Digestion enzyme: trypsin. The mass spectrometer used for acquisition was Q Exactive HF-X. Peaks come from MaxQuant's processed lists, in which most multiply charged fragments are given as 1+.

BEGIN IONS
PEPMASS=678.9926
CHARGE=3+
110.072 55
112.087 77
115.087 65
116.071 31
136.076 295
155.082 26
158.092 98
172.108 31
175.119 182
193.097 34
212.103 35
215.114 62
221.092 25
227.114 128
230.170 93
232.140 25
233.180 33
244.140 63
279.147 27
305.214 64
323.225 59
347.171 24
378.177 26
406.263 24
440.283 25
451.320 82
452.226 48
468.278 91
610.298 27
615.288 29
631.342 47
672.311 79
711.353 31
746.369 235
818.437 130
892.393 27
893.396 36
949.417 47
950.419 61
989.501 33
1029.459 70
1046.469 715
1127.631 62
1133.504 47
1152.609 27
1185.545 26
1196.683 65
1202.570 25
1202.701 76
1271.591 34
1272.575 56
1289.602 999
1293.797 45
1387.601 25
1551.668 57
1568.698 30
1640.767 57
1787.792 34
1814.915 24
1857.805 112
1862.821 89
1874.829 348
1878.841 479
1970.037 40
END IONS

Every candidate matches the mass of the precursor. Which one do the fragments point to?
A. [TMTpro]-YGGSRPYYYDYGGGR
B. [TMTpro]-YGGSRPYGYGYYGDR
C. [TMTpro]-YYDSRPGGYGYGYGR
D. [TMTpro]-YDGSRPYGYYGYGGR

Answer: C, [TMTpro]-YYDSRPGGYGYGYGR.

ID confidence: 0.99
Fragment matches: 1289.602 = y12; 1046.469 = y10; 136.076 = Imm-Y; 746.369 = b3; 175.119 = y1; 158.092 = y1-NH3; 468.278 = b1; 672.311 = y6; 112.087 = Imm-R-NH3; 305.214 = cleaved tag; 244.140 = internal SR; 215.114 = y2-NH3; 1640.767 = b12; 1272.575 = y12-NH3; 452.226 = y4; 631.342 = b2; 949.417 = y9; 212.103 = internal PGG; 1271.591 = y12-H2O; 193.097 = internal GY-CO; 989.501 = b5; 615.288 = y5; 892.393 = y8; 378.177 = y3-NH3; 155.082 = internal PG; 1185.545 = y11-NH3; 1202.570 = y11; 221.092 = internal GY; 440.283 = a1; 1387.601 = y13-NH3; 232.140 = y2